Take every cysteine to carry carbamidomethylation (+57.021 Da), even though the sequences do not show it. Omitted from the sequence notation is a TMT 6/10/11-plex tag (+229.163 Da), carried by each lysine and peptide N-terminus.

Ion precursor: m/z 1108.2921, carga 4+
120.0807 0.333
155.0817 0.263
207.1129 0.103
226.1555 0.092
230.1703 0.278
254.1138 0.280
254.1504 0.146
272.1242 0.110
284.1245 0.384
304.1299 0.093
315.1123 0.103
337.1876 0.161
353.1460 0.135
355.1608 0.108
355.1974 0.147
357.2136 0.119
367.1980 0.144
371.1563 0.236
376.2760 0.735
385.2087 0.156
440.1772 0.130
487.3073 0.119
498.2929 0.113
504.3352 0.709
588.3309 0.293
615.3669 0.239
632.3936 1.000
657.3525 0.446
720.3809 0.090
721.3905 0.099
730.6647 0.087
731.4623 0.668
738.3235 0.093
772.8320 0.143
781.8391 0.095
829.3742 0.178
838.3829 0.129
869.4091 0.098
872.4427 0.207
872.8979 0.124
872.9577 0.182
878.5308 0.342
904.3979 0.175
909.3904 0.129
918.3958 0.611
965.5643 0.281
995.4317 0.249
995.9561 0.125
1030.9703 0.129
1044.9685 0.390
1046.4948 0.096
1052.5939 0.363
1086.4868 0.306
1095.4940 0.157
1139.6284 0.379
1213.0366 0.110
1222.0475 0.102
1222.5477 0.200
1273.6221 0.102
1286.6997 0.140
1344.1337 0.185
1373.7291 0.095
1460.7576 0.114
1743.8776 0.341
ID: SRDS(+79.97)PTGSSGSFSLCPGVTPSSILPGESSFSSSFVQQK
P(correct): 0.35
Other candidates: SRDSPTGSSGS(+79.97)FSLCPGVTPSSILPGESSFSSSFVQQK, 0.20; SRDSPTGSS(+79.97)GSFSLCPGVTPSSILPGESSFSSSFVQQK, 0.20; SRDSPTGS(+79.97)SGSFSLCPGVTPSSILPGESSFSSSFVQQK, 0.15
Protein's organism: Rattus norvegicus | Precursor neutral mass: 4429.139 Da
Explained peaks, assuming the first: 120.0807 imm F, 155.0817 internal-PG, 230.1703 tag ion, 254.1138 internal-PSS-H2O, 254.1504 internal-PGV, 272.1242 internal-PSS, 284.1245 internal-PGE, 315.1123 internal-CPG, 355.1974 internal-PGVT, 371.1563 internal-PGES, 376.2760 y1, 385.2087 internal-VTPS, 487.3073 y2-NH3, 498.2929 internal-PSSIL, 504.3352 y2, 588.3309 b3, 615.3669 y3-NH3, 632.3936 y3, 657.3525 b4-H3PO4, 731.4623 y4, 738.3235 b12++, 772.8320 b13-H2O++, 781.8391 b13++, 829.3742 b14-H2O++, 838.3829 b14++, 869.4091 b15-H3PO4++, 872.4427 y14++, 878.5308 y5, 909.3904 b15-H2O++, 918.3958 b15++, 965.5643 y6, 995.4317 b17++, 1044.9685 b18++, 1046.4948 b19-H3PO4++, 1052.5939 y7, 1086.4868 b19-H2O++, 1095.4940 b19++, 1139.6284 y8, 1222.0475 b22-H2O++, 1222.5477 b22-NH3++, 1286.6997 y9, 1344.1337 b24++, 1373.7291 y10, 1460.7576 y11, 1743.8776 y14

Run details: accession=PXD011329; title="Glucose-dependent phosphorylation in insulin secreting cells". Derived from Rattus norvegicus. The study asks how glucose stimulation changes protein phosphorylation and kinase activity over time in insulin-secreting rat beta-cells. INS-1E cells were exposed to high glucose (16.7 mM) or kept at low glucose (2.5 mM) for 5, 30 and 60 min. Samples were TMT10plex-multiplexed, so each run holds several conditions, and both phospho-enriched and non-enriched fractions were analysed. RIPA lysis, TCEP reduction, iodoacetamide alkylation, methanol/chloroform precipitation, trypsin/LysC digestion, TMT10plex labelling and pooling, TiO2 phosphopeptide enrichment; nano RP-LC MS/MS on an LTQ Orbitrap Elite with C18 PepMap columns. Sample details: strain: INS-1E; material: cell lysate; medium: Krebs-Ringer bicarbonate HEPES buffer; extract: TiO2 phosphopeptide-enriched; multiplexed conditions: high glucose 16.7 mM and low glucose 2.5 mM at 5, 30 and 60 min. Proteins were subjected to digestion with trypsin. Spectrometer: LTQ Orbitrap Elite.